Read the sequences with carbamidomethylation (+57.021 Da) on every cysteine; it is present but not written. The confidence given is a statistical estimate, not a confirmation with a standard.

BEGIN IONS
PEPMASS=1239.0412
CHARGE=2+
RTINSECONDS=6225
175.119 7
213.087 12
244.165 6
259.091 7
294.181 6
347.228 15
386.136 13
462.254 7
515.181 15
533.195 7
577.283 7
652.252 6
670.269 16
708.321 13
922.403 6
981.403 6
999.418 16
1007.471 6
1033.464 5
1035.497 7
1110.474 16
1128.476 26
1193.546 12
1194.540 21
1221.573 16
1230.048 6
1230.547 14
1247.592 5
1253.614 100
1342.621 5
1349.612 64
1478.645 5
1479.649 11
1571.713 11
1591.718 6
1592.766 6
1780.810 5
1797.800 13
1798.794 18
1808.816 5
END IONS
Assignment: (pyro)-QDGEKESELEPMNGEIMDDSLK (90%)
Monoisotopic mass: 2476.0622 Da; Precursor error: +2.3 ppm; Explained intensity: 42%; Bonds covered: 9 of 21; Source protein: Soluble lamin-associated protein of 75 kDa (FAM169A, Q9Y6X4); Protein's organism: Homo sapiens; Measured neutral mass: 2476.068 Da; Residues whose order the peaks leave open: Q1-E6, S7-E8, P11-N13, G14-I16, S20-K22
Ion assignments: 347.228 -> y(3) | 462.254 -> y(4) | 577.283 -> y(5) | 652.252 -> b(6)-H2O | 670.269 -> b(6) | 708.321 -> y(6) | 981.403 -> b(9)-H2O | 999.418 -> b(9) | 1007.471 -> y(9) | 1110.474 -> b(10)-H2O | 1128.476 -> b(10) | 1230.048 -> parent-H2O^2 | 1230.547 -> parent-NH3^2 | 1349.612 -> y(12) | 1478.645 -> y(13) | 1591.718 -> y(14)

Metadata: The sample originates from Homo sapiens. The peptides result from digestion with trypsin. Spectra were acquired by HCD fragmentation.